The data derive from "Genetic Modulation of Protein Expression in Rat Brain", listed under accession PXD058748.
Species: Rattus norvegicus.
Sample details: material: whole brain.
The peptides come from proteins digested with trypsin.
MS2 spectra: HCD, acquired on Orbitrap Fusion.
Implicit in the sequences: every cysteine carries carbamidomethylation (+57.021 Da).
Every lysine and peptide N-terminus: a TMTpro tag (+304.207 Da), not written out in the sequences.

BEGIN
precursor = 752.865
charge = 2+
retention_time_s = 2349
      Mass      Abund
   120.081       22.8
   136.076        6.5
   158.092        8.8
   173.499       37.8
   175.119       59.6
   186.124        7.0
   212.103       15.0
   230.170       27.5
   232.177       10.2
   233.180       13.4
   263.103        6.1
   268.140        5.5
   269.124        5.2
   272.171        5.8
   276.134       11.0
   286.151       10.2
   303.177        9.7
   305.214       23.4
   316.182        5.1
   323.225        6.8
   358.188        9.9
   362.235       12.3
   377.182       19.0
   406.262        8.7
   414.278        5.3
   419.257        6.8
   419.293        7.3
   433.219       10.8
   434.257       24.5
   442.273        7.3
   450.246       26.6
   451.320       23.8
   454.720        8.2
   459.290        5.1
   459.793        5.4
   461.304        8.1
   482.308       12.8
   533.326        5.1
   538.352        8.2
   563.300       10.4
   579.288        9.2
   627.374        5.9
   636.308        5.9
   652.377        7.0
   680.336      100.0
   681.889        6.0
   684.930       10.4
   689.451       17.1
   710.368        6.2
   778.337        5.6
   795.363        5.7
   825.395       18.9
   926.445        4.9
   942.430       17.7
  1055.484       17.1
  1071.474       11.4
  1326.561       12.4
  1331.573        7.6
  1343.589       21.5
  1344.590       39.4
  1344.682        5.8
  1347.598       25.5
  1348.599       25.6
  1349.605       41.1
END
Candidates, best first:
* EEFDTEFQR (99%)
Chemical formula: C60[13C]7H98N14[15N]2O23; Share of listed intensity explained: 45%; Bonds covered: 8 of 8; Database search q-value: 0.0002; Observed mass: 1503.715 Da; Order taken from the database: none
Peaks accounted for:
y1: 175.119
y2: 303.177
y3: 450.246
y4: 579.288
y5: 680.336
y6: 795.363
y7: 942.430
y8: 1071.474
b1: 434.257
b2: 563.300
b3: 710.368
b4: 825.395
b5: 926.445
b6: 1055.484
y1-NH3: 158.092
y2-NH3: 286.151
y3-NH3: 433.219
y6-NH3: 778.337
a1: 406.262
internal FD: 263.103
internal FQ: 276.134
immonium F: 120.081
cleaved tag: 305.214